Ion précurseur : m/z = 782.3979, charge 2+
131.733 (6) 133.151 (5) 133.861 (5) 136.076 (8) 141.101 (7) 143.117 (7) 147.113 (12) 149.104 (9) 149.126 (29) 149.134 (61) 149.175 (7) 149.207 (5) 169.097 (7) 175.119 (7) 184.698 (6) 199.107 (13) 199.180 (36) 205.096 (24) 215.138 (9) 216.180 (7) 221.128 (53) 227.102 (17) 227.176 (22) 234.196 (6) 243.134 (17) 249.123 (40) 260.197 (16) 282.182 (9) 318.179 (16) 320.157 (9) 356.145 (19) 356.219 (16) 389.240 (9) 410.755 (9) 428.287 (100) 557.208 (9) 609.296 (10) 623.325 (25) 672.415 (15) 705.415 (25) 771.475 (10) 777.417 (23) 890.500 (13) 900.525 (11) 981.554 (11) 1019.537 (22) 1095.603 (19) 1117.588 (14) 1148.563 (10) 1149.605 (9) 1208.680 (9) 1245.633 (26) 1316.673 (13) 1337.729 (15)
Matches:
- FGLEGC(cam)EVMIPALK | 0.99
Modified residues: carbamidomethylation on C6
Chemical formula: C70H114N16O20S2
Monoisotopic mass: 1562.7837 Da
Share of listed intensity explained: 25%
Backbone bonds with an ion: 9 of 13
Protein match: 2-oxoglutarate dehydrogenase-like, mitochondrial (OGDHL, Q9ULD0)
Species: Homo sapiens
Precursor neutral mass: 1562.781 Da
Residues the ladder does not order: F1-G2, G5-C6, M9-I10, P11-A12
Fragment matches:
147.11  y1+
260.20  y2+
428.29  y4+
672.42  y6+
771.48  y7+
900.53  y8+
1117.59  y10+
205.10  b2+
318.18  b3+
282.18  int(IPA)

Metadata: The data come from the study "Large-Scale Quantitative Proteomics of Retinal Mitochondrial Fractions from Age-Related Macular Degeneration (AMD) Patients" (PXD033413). organism=Homo sapiens. The protein sample was treated with trypsin for digestion. Analysis was carried out on Orbitrap Fusion Lumos.